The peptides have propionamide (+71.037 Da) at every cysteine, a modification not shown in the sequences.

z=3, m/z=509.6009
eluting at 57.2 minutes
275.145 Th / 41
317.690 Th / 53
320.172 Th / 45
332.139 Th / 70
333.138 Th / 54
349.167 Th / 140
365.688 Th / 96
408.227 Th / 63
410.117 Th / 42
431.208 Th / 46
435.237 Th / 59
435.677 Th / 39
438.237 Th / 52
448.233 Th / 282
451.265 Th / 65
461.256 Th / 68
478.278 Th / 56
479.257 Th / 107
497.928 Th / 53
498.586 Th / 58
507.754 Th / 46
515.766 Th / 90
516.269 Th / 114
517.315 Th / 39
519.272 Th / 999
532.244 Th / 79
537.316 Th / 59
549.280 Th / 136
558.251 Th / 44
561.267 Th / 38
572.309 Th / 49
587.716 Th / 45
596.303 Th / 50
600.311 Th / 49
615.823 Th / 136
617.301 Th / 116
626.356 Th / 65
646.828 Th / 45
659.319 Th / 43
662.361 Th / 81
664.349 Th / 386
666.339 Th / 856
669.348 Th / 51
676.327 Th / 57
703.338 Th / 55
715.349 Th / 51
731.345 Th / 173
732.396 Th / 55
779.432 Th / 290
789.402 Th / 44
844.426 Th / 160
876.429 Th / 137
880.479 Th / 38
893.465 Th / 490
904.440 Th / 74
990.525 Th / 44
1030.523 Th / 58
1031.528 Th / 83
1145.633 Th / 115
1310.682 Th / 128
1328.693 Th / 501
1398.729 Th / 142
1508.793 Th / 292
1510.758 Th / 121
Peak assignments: y(2) +CR (349.17), y(3) +V (448.23), y(4) +A (519.27), y(5) +F (666.34), y(7) +NL (893.47), y(8) +H (1030.52), y(8)^2 (515.77), y(9)^2 +L (572.31), y(10)^2 +S (615.82), y(11)^2 +P (664.35), y(12) +A (1398.73), y(2)-17 (332.14), y(3)-17 (431.21), b(5)-18 (479.26), b(6)-17 (617.30), b(7)-17 (731.35), b(7)-18^2 (365.69), b(8)-17 (844.43), int(PSLH) (435.24), int(LHNL) (478.28), int(PSLHN) (549.28), int(PSLHNL) (662.36), y(8)^2 13C (516.27)
Peptide matches:
1) QAPSLHNLFAVCR | 99%
Modified residues: only the fixed ones
Formula: C67H107N21O18S
Share of listed intensity explained: 59%
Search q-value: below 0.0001
From protein: Auxilin (DNAJC6, O75061)
Protein positions: 134-146
Taxon: Homo sapiens
Neutral mass: 1525.781 Da

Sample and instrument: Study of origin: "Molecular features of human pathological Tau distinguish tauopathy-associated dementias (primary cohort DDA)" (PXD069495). The sample derives from Homo sapiens. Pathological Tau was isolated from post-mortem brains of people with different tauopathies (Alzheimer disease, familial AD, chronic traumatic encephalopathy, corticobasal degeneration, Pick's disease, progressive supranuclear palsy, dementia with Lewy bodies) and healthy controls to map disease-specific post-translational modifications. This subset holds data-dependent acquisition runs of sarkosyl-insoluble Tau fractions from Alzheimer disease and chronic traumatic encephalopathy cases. Conditions of this sample: material: cerebral cortex; clinical group: chronic traumatic encephalopathy; extract: sarkosyl-insoluble fraction. Peptides were generated by digestion with trypsin. Tandem mass spectra were obtained on timsTOF Pro.